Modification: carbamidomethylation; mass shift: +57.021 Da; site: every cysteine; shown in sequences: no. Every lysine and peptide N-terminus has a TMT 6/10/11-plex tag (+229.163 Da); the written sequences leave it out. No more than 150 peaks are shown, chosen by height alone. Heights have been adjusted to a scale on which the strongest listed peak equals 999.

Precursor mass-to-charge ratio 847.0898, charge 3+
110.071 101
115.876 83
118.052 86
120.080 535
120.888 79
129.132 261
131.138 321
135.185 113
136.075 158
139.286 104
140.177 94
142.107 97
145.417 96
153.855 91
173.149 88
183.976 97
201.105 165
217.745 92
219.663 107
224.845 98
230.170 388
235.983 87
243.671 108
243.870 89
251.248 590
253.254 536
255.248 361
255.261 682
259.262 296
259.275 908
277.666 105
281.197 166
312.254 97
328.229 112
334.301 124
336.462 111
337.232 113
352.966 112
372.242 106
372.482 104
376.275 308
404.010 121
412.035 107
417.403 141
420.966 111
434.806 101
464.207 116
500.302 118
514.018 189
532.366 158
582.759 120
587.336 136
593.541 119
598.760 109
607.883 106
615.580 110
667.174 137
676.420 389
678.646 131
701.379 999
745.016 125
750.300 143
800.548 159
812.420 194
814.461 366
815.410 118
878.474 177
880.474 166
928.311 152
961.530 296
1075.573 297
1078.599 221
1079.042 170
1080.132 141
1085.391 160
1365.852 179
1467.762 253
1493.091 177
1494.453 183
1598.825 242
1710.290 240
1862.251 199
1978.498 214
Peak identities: 120.080 = imm F, 129.132 = reporter, 131.138 = reporter, 230.170 = tag ion, 372.242 = b2, 376.275 = y1, 500.302 = b4, 532.366 = y3, 587.336 = b5, 676.420 = y5, 701.379 = b6, 814.461 = b7, 961.530 = b8, 1075.573 = b10
Best candidate: AAAGSNIFGGPMDNSEDGSGVK - strong, 90%
Elemental formula: C101[13C]8H173N27[15N]2O38S; Calculated mass: 2538.2426 Da; Explained intensity: 28%; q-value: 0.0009; Measured neutral mass: 2538.248 Da; Residues the ladder does not order: A1-A2, A3-G4, P11-D17, G18-S19, G20-V21

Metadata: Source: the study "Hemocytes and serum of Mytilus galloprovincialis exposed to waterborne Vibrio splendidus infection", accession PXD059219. Sample from Mytilus galloprovincialis. Recorded for this sample: run type: fraction series; material: hemocytes; tmt mix: 5 control and 5 Vibrio splendidus infected pools; fraction: high pH fraction 4. Protein digestion was performed with trypsin. Acquisition was done on LTQ Orbitrap Elite.